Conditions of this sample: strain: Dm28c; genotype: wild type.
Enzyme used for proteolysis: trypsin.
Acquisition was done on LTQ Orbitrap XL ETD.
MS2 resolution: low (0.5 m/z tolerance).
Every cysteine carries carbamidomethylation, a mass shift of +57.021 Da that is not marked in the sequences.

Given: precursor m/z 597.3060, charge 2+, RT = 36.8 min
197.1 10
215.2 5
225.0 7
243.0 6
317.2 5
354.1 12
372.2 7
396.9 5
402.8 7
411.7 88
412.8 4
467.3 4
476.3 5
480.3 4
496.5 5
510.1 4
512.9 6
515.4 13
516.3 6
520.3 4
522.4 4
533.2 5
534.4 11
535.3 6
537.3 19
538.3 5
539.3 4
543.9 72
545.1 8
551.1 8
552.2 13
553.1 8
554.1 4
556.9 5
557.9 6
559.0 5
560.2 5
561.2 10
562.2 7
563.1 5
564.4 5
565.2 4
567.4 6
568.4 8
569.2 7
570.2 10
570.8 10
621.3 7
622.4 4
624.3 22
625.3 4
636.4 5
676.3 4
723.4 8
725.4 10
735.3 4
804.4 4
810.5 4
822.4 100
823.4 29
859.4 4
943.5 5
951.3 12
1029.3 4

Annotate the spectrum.
* 215.2 = a2
* 225.0 = b2-H2O
* 243.0 = b2
* 317.2 = y3
* 354.1 = b3-H2O
* 372.2 = b3
* 411.7 = y8 2+
* 480.3 = y4
* 520.3 = y5-NH3
* 537.3 = y5
* 538.3 = y5 isotope
* 552.2 = b5-H2O
* 570.2 = b5
* 624.3 = y6
* 625.3 = y6 isotope
* 725.4 = y7
* 804.4 = y8-H2O
* 822.4 = y8
* 823.4 = y8 isotope
* 859.4 = b8-H2O
* 951.3 = y9

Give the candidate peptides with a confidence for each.
1) ELEPTSGYVAK (confidence 99%)

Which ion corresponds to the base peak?
The ion observed at m/z 822.4 is y8. It represents the last 8 residues (PTSGYVAK), charge 1+.